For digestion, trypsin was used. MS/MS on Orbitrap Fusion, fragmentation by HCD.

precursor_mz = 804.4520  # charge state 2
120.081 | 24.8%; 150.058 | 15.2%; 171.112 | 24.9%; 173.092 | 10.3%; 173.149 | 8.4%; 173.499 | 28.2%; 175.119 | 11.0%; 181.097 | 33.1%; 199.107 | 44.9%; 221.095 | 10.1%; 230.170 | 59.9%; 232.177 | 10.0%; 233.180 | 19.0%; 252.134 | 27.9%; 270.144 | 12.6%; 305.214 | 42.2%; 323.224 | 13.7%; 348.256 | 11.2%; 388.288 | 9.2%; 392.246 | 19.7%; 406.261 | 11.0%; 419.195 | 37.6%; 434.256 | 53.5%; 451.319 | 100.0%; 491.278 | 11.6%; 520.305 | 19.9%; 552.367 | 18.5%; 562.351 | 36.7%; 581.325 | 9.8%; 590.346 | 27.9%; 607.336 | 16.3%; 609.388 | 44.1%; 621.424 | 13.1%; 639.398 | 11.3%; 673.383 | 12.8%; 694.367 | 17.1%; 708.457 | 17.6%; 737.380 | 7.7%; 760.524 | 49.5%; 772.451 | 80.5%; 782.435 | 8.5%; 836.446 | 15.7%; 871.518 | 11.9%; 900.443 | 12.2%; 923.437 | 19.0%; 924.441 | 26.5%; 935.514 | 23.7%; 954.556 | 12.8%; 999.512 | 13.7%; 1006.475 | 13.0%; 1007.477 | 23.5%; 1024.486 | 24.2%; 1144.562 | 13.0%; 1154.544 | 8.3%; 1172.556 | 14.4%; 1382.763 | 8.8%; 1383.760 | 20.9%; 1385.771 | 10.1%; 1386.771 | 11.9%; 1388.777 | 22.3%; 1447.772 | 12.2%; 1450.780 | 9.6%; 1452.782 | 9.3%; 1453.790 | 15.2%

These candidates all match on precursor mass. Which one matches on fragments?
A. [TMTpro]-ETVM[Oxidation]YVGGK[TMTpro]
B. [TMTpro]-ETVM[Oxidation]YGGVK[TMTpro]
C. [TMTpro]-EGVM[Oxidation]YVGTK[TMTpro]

Option C.

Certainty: secure, 99%
Annotated peaks: y1 at 451.319, y2 at 552.367, y3 at 609.388, y4 at 708.457, y5 at 871.518, b1 at 434.256, b2 at 491.278, b3 at 590.346, b4 at 737.380, b5 at 900.443, b6 at 999.512, y6-64 at 954.556, b4-64 at 673.383, b5-64 at 836.446, b6-64 at 935.514, a1 at 406.261, a3 at 562.351, precursor-64^2+ at 772.451, whole tag at 305.214